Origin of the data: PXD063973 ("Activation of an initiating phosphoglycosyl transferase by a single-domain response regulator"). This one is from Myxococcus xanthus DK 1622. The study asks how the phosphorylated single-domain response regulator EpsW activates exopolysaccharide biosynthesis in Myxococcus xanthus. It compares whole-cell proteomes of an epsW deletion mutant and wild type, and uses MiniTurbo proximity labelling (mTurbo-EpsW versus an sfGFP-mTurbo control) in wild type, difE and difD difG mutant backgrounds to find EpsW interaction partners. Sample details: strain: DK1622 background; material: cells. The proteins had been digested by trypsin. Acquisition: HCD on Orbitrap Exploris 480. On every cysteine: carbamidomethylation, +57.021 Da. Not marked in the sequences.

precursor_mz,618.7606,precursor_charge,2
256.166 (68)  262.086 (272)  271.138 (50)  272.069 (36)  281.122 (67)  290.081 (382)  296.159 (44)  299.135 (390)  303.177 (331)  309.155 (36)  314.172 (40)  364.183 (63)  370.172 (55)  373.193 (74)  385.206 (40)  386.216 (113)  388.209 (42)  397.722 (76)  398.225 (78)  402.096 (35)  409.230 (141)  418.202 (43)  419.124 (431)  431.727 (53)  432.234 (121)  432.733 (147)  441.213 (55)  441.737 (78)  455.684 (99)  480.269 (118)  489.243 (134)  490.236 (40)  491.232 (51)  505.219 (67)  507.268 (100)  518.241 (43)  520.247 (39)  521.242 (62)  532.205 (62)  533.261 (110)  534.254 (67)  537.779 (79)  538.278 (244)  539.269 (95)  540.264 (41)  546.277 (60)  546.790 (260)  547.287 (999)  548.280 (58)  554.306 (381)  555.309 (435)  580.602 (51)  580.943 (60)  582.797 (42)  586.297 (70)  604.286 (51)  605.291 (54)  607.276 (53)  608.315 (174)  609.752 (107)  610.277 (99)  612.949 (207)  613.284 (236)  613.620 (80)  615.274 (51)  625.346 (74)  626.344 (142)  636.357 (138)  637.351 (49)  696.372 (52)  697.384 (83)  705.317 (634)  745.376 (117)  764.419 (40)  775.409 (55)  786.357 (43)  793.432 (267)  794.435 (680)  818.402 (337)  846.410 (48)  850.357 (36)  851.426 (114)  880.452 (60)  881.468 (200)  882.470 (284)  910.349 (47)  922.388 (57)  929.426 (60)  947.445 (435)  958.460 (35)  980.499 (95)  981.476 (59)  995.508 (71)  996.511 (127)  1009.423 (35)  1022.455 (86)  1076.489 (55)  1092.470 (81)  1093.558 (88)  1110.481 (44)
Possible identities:
1. CEELSEADQR	99%
Modified residues: only the fixed ones | Calculated mass: 1235.5088 Da | Error: -1.8 ppm | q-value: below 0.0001 | From protein: Helicase HerA central domain-containing protein (MXAN_1591, Q1DBY0) | Protein positions: 211-220 | Species: Myxococcus xanthus | Precursor neutral mass: 1235.507 Da | Order not fixed by the main ion series: S5-E6, Q9-R10
Assigned peaks: 303.177 y2, 418.202 y3, 489.243 y4, 705.317 y6, 818.402 y7, 947.445 y8, 1076.489 y9, 290.081 b2, 419.124 b3, 532.205 b4, 929.426 y8-H2O, 272.069 b2-H2O, 262.086 a2, 609.752 parent-H2O²⁺
Probable second peptide in the scan: AALESQGVAPHR, 2+, precursor 618.33. Ions: 256.166 b3, 385.206 b4, 409.230 y3, 480.269 y4, 636.357 y6, 764.419 y7